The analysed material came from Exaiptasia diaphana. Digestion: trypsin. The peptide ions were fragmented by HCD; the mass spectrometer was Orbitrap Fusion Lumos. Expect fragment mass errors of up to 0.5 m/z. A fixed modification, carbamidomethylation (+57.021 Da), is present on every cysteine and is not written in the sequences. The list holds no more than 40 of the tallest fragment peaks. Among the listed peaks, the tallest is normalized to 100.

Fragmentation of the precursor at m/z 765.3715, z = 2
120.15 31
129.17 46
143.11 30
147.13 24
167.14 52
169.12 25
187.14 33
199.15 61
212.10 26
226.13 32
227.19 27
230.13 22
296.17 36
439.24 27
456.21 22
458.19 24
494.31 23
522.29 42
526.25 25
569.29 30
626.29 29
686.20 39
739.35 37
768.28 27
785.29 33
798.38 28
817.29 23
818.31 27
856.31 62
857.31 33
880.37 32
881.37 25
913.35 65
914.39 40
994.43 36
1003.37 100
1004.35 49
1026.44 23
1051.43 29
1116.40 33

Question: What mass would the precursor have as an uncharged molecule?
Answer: Subtract 1.00728 from the m/z and multiply the result by 2: 1528.728 Da.

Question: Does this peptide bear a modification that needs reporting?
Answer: Negative.

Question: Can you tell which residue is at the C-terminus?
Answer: It is lysine (K).

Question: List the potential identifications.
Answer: STGPALFAVCYDTK
Est. probability: 99%

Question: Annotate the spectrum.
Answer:
1003.37,y8
856.31,y7
686.20,y5
1116.40,y9
857.31,y7 13C
785.29,y6
120.15,immonium F
768.28,y6-NH3
526.25,y4
147.13,y1
230.13,y2-H2O

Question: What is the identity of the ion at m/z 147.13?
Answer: m/z 147.13 is due to y1, that is, the last residue (K), charge 1+.

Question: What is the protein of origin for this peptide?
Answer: Uncharacterized protein (A0A913YGA3), residues 72 to 85.

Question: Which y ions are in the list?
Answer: y1, y4, y5, y6, y7, y8 and y9.

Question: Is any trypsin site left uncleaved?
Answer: Count: 0.